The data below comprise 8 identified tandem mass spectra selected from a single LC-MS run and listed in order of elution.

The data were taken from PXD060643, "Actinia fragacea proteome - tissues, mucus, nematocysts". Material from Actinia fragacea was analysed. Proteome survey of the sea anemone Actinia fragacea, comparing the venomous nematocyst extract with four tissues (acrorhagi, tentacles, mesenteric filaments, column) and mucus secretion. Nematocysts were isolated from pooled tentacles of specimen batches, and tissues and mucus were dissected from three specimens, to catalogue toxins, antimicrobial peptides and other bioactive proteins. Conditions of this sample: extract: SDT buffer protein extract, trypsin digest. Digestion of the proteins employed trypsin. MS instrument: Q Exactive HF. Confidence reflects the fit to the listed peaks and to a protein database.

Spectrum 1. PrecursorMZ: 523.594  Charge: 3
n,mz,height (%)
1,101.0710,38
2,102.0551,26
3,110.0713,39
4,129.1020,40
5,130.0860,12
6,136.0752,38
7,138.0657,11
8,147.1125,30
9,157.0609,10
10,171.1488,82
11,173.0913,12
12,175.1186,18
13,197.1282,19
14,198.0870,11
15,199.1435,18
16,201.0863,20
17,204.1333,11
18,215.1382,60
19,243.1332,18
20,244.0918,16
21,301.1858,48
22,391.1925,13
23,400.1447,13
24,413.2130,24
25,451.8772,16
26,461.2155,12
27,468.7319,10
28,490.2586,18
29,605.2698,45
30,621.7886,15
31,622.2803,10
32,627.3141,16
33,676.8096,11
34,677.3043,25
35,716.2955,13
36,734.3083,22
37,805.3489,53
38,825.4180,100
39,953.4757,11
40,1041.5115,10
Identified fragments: Imm-Q = 101.0710, Imm-E = 102.0551, Imm-H = 110.0713, a2 = 171.1488, y1 = 175.1186, b2 = 199.1435, y3 = 391.1925, y7++ = 413.2130, y8-NH3++ = 468.7319, y4 = 490.2586, y11++ = 621.7886, y5 = 627.3141, y12-H2O++ = 676.8096, y12-NH3++ = 677.3043, y7 = 825.4180, y8 = 953.4757
Candidate: VVQDSSQPTHVSER (very high)
Chemical formula: C64H105N21O25
Monoisotopic mass: 1567.7590 Da
Order not fixed by the main ion series: D4-S6, P8-T9, S12-E13

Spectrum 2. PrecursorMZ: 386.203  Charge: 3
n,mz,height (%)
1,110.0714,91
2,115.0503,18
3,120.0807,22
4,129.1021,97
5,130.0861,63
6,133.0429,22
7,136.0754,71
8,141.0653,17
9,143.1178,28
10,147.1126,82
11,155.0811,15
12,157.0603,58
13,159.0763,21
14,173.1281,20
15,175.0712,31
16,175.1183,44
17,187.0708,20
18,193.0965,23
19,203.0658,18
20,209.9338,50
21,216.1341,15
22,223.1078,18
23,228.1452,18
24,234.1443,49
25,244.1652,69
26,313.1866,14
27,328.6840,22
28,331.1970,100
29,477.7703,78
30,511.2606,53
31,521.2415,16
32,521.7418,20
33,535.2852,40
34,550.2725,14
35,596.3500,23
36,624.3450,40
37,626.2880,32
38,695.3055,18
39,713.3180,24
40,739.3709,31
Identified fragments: Imm-F = 120.0807, y1-H2O = 129.1021, y1-NH3 = 130.0861, Imm-Y = 136.0754, y1 = 147.1126, a2 = 175.0712, b2 = 203.0658, y2-H2O = 216.1341, y2 = 234.1443, y3-H2O = 313.1866, y3 = 331.1970, y8++ = 477.7703, b6-H2O = 695.3055, b6 = 713.3180
Candidate: DSFIYSLPSK (high)
Chemical formula: C54H81N11O17
Monoisotopic mass: 1155.5812 Da
Order not fixed by the main ion series: D1-S2, F3-S6

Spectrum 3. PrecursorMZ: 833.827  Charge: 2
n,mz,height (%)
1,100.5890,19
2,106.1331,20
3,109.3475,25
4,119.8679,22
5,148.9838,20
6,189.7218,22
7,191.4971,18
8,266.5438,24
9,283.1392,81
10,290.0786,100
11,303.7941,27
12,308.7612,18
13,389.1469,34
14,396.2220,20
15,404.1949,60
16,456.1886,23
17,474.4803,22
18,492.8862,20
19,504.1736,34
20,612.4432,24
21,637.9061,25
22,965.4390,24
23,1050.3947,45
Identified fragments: b2 = 290.0786, b3 = 389.1469, y3 = 404.1949, b4 = 504.1736, y9 = 1050.3947
Candidate: C[Carbamidomethyl]EVDIDEC[Carbamidomethyl]AGNPC[Carbamidomethyl]K (high)
Chemical formula: C64H103N19O27S3
Monoisotopic mass: 1665.6433 Da
Order not fixed by the main ion series: C1-E2, D6-N11, P12-K14

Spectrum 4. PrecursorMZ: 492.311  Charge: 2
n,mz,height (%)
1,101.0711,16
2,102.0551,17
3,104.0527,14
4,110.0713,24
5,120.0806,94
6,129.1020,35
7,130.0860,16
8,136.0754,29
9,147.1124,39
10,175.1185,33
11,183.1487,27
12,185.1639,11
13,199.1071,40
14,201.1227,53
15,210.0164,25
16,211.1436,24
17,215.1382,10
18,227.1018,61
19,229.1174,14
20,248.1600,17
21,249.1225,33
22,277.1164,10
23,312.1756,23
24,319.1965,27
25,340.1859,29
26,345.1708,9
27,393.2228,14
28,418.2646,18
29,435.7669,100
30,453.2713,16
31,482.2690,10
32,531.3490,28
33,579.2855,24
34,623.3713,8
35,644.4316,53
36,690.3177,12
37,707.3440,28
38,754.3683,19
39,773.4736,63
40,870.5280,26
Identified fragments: Imm-E = 102.0551, y1-H2O = 129.1020, y1-NH3 = 130.0860, y1 = 147.1124, a2 = 183.1487, internal-PE-CO = 199.1071, y4-NH3++ = 201.1227, b2 = 211.1436, internal-PE = 227.1018, y2 = 248.1600, y3 = 319.1965, b3 = 340.1859, y4 = 418.2646, y8++ = 435.7669, b4 = 453.2713, y5 = 531.3490, internal-PEIIVA = 623.3713, y6 = 644.4316, y7 = 773.4736, y8 = 870.5280
Candidate: LPEIIVATK (very high)
Chemical formula: C46H82N10O13
Monoisotopic mass: 982.6063 Da
Order not fixed by the main ion series: none

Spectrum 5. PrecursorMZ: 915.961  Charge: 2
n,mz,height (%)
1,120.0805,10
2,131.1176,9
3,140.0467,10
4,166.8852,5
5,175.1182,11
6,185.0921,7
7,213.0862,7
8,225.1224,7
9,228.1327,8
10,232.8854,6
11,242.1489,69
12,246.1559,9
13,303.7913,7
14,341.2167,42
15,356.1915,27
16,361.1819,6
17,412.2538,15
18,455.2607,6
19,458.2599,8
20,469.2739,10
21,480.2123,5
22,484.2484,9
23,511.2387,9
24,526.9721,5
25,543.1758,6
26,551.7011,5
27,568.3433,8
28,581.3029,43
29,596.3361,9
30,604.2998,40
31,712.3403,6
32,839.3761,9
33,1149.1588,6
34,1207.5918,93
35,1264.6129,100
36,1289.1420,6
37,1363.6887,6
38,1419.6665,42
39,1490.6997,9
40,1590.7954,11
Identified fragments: y1 = 175.1182, internal-PD-CO = 185.0921, internal-PD = 213.0862, b2-NH3 = 225.1224, internal-QV = 228.1327, b2 = 242.1489, b3 = 341.2167, b4 = 412.2538, y4 = 484.2484, y5 = 581.3029, y11++ = 604.2998, y6 = 712.3403, y11 = 1207.5918, y13 = 1419.6665, y14 = 1490.6997
Candidate: IQVAPDPPMGIMPPPDR (high)
Chemical formula: C81H131N21O23S2
Monoisotopic mass: 1829.9168 Da
Order not fixed by the main ion series: I1-Q2, P5-D6, P7-I11, P14-D16

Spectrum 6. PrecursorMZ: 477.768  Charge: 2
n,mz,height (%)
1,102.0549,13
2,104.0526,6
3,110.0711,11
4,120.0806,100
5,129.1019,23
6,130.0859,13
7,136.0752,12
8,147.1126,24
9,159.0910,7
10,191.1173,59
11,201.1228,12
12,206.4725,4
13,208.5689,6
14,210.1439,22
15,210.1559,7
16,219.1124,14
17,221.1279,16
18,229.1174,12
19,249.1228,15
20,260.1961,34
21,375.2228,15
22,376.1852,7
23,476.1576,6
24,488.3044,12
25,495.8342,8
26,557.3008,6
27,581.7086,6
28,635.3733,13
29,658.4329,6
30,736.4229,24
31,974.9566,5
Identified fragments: Imm-F = 120.0806, y1-H2O = 129.1019, y1-NH3 = 130.0859, y1 = 147.1126, a2 = 191.1173, internal-ID-CO = 201.1228, b2 = 219.1124, internal-FT-CO = 221.1279, internal-ID = 229.1174, internal-FT = 249.1228, y2 = 260.1961, y3 = 375.2228, internal-FID = 376.1852, y4 = 488.3044, y5 = 635.3733, y6 = 736.4229
Candidate: AFTFIDLK (very high)
Chemical formula: C47H71N9O12
Monoisotopic mass: 953.5222 Da
Order not fixed by the main ion series: A1-F2

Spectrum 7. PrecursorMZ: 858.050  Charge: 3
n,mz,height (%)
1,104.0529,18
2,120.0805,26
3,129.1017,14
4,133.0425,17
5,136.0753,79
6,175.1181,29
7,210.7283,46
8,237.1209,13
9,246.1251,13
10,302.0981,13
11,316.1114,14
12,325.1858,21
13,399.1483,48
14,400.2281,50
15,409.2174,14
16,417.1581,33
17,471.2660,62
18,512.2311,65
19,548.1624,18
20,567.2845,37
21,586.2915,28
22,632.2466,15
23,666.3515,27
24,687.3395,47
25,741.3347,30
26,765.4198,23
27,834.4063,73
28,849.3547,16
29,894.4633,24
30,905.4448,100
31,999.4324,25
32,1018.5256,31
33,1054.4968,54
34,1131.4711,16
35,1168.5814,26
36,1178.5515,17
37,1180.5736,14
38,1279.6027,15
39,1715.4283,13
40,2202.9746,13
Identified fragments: Imm-M = 104.0529, Imm-F = 120.0805, Imm-C(cam) = 133.0425, Imm-Y = 136.0753, y1 = 175.1181, internal-EDA = 316.1114, y3 = 400.2281, y4 = 471.2660, y5 = 586.2915, y6 = 687.3395, y7 = 834.4063, y8 = 905.4448, b10 = 999.4324, y9 = 1018.5256, y10 = 1178.5515, y11 = 1279.6027
Candidate: IEDANVNDGAMYTC[Carbamidomethyl]IAFTDAPQR (very high)
Chemical formula: C108H166N30O39S2
Monoisotopic mass: 2571.1370 Da
Order not fixed by the main ion series: I1-A10, M11-Y12, P21-Q22

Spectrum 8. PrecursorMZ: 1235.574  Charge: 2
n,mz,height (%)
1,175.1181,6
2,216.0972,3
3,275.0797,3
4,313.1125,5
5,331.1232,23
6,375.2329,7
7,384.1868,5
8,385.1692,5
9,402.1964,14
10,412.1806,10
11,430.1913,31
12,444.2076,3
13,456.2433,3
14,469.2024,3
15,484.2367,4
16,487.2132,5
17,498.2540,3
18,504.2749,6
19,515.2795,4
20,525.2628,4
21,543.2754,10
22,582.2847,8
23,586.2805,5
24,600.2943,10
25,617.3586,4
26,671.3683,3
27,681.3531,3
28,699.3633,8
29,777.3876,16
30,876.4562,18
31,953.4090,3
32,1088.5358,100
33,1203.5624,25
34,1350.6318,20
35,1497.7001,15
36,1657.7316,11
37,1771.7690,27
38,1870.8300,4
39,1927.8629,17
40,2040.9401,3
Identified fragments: y1 = 175.1181, b3 = 216.0972, internal-NC[Carbamidomethyl] = 275.0797, b4-H2O = 313.1125, b4 = 331.1232, y3 = 375.2329, a5 = 402.1964, b5-H2O = 412.1806, b5 = 430.1913, y4 = 504.2749, a6 = 515.2795, b6-H2O = 525.2628, b6 = 543.2754, b7-H2O = 582.2847, b7 = 600.2943, y5 = 617.3586, a8 = 671.3683, b8-H2O = 681.3531, b8 = 699.3633, y6 = 777.3876, y7 = 876.4562, y9 = 1088.5358, y10 = 1203.5624, y11 = 1350.6318, y12 = 1497.7001, y13 = 1657.7316, y14 = 1771.7690, y15 = 1870.8300, y16 = 1927.8629, y17 = 2040.9401
Candidate: SGADVIGVNC[Carbamidomethyl]FFDPDVC[Carbamidomethyl]IETVR (very high)
Chemical formula: C106H164N28O36S2
Monoisotopic mass: 2469.1304 Da
Order not fixed by the main ion series: S1-A3, P14-D15, T20-V21